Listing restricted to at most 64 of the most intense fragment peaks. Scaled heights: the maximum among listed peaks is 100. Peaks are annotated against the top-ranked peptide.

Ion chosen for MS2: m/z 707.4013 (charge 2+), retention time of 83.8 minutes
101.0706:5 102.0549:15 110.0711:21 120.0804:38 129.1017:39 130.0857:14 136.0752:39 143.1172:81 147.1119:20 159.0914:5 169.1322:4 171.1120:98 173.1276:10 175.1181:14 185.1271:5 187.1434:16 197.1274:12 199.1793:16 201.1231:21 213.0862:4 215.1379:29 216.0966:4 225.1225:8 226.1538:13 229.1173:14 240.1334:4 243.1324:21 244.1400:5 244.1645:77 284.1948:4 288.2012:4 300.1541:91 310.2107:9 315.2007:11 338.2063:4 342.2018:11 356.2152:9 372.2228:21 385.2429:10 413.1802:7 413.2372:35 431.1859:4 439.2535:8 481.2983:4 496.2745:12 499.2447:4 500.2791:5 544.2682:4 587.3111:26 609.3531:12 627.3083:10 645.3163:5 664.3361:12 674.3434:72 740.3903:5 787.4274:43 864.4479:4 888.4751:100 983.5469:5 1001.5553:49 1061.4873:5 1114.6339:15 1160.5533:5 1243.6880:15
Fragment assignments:
- y1 +K, 147.1119
- y2 +P, 244.1645
- y3 +A, 315.2007
- y4 +G, 372.2228
- y5 +Q, 500.2791
- y6 +S, 587.3111
- y7 +S, 674.3434
- y8 +L, 787.4274
- y9 +T, 888.4751
- y10 +L, 1001.5553
- y11 +L, 1114.6339
- y12 +E, 1243.6880
- b2 +AV, 171.1120
- b3 +E, 300.1541
- b4 +L, 413.2372
- y1-H2O, 129.1017
- y1-NH3, 130.0857
- y2-H2O, 226.1538
- y10-H2O, 983.5469
- b6-H2O, 609.3531
- a2, 143.1172
- a4, 385.2429
- int. LS-CO, 173.1276
- int. LT-CO, 187.1434
- int. LT-H2O, 197.1274
- int. LS, 201.1231
- int. LT, 215.1379
- int. SQ, 216.0966
- int. EL-H2O, 225.1225
- int. VE, 229.1173
- int. EL, 243.1324
- int. ELL-H2O, 338.2063
- int. VEL, 342.2018
- int. ELL, 356.2152
- imm Q, 101.0706
- imm E, 102.0549
Leading candidate: AVELLTLSSQGAPK
Conf.: confident, 99%
Share of listed intensity explained: 80% | Bonds covered: 12 of 13 | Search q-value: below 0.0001 | From protein: Glycylpeptide N-tetradecanoyltransferase (MEDL_43, A0A8S3PP09) | Residues: 149-162 | Organism: Mytilus edulis | Measured neutral mass: 1412.788 Da

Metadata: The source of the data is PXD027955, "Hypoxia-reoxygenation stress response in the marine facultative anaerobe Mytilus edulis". The analysed material came from Mytilus edulis. Conditions of this sample: material: digestive gland mitochondria; extract: phosphoprotein enrichment; treatment: normoxic control. Protein digestion was performed with trypsin. Tandem mass spectra were obtained on Q Exactive.